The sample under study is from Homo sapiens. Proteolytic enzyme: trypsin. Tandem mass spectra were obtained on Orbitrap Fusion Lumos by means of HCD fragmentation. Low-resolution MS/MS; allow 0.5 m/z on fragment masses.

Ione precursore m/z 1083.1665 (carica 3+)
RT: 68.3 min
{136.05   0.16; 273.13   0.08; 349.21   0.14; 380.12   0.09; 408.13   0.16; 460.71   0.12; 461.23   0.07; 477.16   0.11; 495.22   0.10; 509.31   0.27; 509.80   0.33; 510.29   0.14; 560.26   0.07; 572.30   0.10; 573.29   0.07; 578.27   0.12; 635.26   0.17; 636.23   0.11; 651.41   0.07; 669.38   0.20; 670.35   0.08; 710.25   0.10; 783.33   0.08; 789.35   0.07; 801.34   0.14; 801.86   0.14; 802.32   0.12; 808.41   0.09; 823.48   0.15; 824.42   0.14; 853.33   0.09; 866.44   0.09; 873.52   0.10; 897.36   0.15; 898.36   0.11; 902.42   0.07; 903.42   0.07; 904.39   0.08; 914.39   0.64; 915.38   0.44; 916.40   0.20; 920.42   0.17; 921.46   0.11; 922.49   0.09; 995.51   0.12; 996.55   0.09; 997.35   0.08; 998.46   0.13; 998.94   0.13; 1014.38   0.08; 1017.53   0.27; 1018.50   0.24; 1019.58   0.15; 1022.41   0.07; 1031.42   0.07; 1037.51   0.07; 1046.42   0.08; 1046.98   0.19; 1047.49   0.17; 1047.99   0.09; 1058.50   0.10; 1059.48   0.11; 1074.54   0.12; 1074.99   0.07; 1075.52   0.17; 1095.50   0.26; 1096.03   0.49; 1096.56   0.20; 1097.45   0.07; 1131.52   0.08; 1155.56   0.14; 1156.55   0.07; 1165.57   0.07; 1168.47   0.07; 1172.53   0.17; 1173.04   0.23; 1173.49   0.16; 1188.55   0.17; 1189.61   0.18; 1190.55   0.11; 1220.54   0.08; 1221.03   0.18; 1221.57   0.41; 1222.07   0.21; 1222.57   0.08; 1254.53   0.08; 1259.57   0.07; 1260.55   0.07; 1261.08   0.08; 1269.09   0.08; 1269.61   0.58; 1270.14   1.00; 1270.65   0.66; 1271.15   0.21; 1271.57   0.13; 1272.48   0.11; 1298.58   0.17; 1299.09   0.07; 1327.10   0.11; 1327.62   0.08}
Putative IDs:
  (+43.01)-SDYSTGGPPPGPPPPAGGGGGAGGAGGGPPPGPPGAGDR [30%]
  other [70%]
Precursor neutral mass: 3246.478 Da
Interpreted peaks: 136.05 [immonium Y]; 273.13 [y2-NH3]; 509.31 [y11++]; 572.30 [y6]; 651.41 [y7-H2O]; 669.38 [y7]; 670.35 [y7 isotope]; 808.41 [b8 or y21++]; 823.48 [y9]; 920.42 [y10]; 921.46 [y10 isotope]; 998.46 [y26++]; 1017.53 [y11]; 1031.42 [a11]; 1037.51 [y27-H2O++]; 1046.98 [y27++]; 1059.48 [b11]; 1074.54 [y12]; 1095.50 [y28++]; 1131.52 [y13]; 1172.53 [y30++]; 1188.55 [y14]; 1221.03 [y31++]; 1259.57 [y15]; 1269.61 [y32++]; 1298.58 [y16-H2O]